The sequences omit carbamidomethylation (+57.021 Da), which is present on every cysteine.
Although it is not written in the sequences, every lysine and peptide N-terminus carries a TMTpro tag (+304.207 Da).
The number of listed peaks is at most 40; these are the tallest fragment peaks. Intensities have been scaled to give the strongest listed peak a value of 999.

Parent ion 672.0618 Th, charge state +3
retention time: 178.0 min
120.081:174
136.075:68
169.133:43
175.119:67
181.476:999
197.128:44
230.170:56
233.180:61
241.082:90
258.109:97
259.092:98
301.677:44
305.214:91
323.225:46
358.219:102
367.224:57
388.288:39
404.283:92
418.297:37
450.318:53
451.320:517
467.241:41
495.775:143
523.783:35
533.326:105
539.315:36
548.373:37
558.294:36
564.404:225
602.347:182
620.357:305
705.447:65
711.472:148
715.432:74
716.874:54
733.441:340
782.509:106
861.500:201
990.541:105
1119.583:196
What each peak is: imm(F) 120.081 | int EE-H2O 241.082 | int QE 258.109 | int EE 259.092 | tag ion 305.214 | b_1 404.283 | y_1 451.320 | b_2 533.326 | y_2 564.404 | b_3-H2O 602.347 | b_3 620.357 | a_4 705.447 | y_3 711.472 | b_4-H2O 715.432 | b_4 733.441 | y_4 782.509 | b_5 861.500 | b_6 990.541 | b_7 1119.583
Possible identities: {"VESLQEEIAFLK": "secure, 99%"}
Modifications: only the fixed ones
Calculated monoisotopic mass: 2013.1643 Da
Error: -0.4 ppm

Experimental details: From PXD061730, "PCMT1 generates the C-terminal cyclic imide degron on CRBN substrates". Organisms in this study: Homo sapiens and Mus musculus. Experimental condition: run type: fraction series; material: hippocampus; tmt channels: wild type and Crbn knockout mice (4 each); fraction: 10. Enzymatic digestion was performed using trypsin. Which instrument and fragmentation? Orbitrap Eclipse and HCD.